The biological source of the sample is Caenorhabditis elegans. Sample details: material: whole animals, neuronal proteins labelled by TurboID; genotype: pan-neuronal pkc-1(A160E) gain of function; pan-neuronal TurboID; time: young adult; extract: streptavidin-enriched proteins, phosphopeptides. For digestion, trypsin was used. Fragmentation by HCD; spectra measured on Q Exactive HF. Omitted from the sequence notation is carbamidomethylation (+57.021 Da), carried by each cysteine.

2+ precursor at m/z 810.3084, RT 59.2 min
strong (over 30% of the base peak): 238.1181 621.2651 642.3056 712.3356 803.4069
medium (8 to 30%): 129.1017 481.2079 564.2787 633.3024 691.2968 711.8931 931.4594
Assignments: {"y6": 564.2787, "y9": 803.4069, "y11": 931.4594, "y15(2+)": 691.2968, "y15-98(2+)": 642.3056, "b3-98": 238.1181}
Candidate sequences:
- S[Phospho]APAS[Phospho]DGAPAASAGSSR (confidence 0.90)
Modifications: phosphorylation on S1 and phosphorylation on S5
Mass error: -0.2 ppm
Cleavages seen: 4 of 16
From protein: Protein LSM14 homolog car-1 (car-1, Q9XW17)
Protein positions: 103-119